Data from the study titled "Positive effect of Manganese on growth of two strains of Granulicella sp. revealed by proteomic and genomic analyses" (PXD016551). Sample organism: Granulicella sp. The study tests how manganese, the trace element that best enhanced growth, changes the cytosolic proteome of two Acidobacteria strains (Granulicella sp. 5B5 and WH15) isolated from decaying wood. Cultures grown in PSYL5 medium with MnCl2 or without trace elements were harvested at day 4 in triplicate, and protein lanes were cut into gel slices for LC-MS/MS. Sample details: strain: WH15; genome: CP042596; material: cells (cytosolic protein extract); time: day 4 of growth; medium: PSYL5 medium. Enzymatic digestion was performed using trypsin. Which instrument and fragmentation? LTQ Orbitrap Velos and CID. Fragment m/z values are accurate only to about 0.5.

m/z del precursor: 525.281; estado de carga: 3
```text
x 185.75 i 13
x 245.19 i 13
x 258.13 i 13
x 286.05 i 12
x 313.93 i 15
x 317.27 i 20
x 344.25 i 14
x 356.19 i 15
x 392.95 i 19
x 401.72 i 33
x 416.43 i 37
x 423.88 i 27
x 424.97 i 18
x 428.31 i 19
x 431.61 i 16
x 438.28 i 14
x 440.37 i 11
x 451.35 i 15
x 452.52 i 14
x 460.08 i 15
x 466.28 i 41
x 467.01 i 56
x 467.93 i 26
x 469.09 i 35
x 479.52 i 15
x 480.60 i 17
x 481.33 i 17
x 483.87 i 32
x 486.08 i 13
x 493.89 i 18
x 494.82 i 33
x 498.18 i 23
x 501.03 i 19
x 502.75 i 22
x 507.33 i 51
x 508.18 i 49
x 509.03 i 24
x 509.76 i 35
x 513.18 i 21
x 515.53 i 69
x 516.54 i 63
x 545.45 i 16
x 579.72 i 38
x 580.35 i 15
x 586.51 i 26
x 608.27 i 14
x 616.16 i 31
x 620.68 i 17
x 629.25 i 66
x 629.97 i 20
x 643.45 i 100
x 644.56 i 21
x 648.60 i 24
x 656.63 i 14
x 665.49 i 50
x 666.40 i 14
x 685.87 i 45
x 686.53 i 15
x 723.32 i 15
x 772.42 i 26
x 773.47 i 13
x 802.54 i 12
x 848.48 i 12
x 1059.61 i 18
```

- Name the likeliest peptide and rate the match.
  MIVSNAGEEGAVVIGK
How sure: high, 99%

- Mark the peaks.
  245.19 b2, 317.27 y3, 344.25 b3, 392.95 b8-H2O++, 401.72 b8++, 416.43 y4, 451.35 y9++, 466.28 b9++, 494.82 b10++, 515.53 y5 or y11++, 545.45 b5, 579.72 b12++, 586.51 y6, 616.16 y13++, 629.25 b13++, 643.45 y7, 644.56 y7 13C, 665.49 y14++, 685.87 b14++, 772.42 y8, 773.47 y8 13C, 802.54 b8, 1059.61 b11

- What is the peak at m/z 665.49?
  The ion y14++ accounts for m/z 665.49: the last 14 residues (VSNAGEEGAVVIGK), charge 2+.